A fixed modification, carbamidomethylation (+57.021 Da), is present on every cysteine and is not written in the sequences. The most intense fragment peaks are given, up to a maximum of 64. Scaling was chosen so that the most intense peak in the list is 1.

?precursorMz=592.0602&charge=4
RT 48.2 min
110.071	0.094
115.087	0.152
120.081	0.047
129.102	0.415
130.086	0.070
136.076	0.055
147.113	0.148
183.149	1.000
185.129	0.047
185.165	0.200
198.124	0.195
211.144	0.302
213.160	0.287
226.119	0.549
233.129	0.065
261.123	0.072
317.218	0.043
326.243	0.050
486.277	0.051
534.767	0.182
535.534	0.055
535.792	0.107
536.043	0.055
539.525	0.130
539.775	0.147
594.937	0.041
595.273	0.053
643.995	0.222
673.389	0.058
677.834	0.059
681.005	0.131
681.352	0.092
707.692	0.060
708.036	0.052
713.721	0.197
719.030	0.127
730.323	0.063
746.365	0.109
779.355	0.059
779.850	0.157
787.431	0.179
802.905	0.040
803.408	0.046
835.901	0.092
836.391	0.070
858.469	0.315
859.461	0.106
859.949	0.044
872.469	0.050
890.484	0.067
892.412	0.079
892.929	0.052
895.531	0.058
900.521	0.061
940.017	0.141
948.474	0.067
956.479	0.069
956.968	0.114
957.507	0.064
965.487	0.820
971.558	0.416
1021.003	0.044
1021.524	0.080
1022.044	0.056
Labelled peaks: y1 +K = 147.113, y11²⁺ = 677.834, y12²⁺ +H = 746.365, y13²⁺ +L = 802.905, y16²⁺ +PDL = 965.487, y16³⁺ = 643.995, y18³⁺ +PQ = 719.030, y18⁴⁺ = 539.525, b2 +PI = 211.144, y1-H2O = 129.102, y1-NH3 = 130.086, y16-H2O²⁺ = 956.479, y16-NH3²⁺ = 956.968, y17-NH3²⁺ = 1021.003, a2 = 183.149, imm H = 110.071, y18⁴⁺ M+1 = 539.775, y13²⁺ M+1 = 803.408
Best candidate: PIPQPDLLHNNEETHEQILK
Certainty: highly likely
Modifications: none
Chemical formula: C104H165N29O34
Precursor error: +1.8 ppm
Explained intensity: 43%
Order taken from the database: P1-I2, P3-Q4, P5-L7, N10-L19

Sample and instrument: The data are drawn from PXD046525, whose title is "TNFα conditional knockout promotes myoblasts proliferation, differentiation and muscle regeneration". The sample was prepared from Mus musculus. Sample conditions: material: primary myoblasts; genotype: floxed control (Tnf flox); time: 2 days differentiation; extract: cytoplasmic protein fraction. The protease used was trypsin. Precursors were fragmented using HCD; instrument: Orbitrap Exploris 480.